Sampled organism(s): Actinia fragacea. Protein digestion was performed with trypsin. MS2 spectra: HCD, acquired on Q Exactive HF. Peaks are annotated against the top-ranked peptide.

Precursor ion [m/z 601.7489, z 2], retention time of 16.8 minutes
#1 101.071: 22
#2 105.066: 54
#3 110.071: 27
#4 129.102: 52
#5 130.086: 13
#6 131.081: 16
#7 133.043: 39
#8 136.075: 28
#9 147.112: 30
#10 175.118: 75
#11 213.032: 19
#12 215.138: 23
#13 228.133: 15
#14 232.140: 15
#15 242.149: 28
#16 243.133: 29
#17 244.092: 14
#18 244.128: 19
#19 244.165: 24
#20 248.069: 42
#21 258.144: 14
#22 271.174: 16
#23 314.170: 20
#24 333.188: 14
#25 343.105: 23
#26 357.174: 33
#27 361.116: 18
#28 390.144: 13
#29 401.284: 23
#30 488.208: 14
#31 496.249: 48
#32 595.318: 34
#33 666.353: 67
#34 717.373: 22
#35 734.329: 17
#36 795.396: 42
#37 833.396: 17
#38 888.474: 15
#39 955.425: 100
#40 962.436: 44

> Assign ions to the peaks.
y8+ at 955.425; y1+ at 175.118; y6+ at 666.353; y4+ at 496.249; y7+ at 795.396; b2+ at 248.069; imm(C(cam)) at 133.043; y5+ at 595.318; imm(Y) at 136.075; C(+57.02)EA-H2O internal at 343.105; C(+57.02)EA internal at 361.116; y2+ at 232.140; y3+ at 333.188

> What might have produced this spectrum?
SC(+57.02)C(+57.02)EAVYTGR, 99%

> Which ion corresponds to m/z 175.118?
m/z 175.118 is labelled y1+, which refers to the last residue (R), charge 1+.

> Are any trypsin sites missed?
Count: 0.

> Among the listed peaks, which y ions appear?
y1, y2, y3, y4, y5, y6, y7 and y8.